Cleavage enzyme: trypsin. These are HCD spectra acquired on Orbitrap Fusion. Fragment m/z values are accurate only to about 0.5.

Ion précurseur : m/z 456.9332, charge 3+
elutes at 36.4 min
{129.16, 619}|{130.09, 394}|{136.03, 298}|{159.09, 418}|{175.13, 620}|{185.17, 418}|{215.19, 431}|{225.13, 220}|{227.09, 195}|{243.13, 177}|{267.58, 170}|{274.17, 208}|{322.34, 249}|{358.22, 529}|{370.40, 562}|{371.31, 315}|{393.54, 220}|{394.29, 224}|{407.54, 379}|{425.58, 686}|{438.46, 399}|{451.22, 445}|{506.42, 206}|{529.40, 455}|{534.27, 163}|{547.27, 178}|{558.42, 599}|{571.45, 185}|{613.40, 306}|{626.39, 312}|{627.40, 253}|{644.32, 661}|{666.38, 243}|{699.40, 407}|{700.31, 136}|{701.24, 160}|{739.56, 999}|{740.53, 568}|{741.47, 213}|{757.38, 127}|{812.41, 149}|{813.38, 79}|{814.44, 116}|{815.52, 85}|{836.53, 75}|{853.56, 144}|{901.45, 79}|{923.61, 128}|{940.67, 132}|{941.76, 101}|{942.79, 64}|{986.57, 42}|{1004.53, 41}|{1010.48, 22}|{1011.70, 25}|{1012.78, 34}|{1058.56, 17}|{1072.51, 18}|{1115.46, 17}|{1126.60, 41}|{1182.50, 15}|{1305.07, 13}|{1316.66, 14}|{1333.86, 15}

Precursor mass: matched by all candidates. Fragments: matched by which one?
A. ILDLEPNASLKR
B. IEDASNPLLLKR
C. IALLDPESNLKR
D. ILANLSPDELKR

The answer is B. A count of matched b and y ions gives 4 for A, 11 for B, 2 for C and 4 for D.

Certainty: very high, 99%
Peak assignments: y6 at 739.56; y1 at 175.13; y6+i at 740.53; y6^2 at 370.40; b3 at 358.22; y4 at 529.40; precursor-H2O^3 at 451.22; a2 at 215.19; b2-H2O at 225.13; y9^2 at 506.42; b2 at 243.13; b10^2 at 534.27; y7 at 853.56; y8 at 940.67; y8-NH3 at 923.61; y8+i at 941.76; y7-NH3 at 836.53; y10 at 1126.60; y9 at 1011.70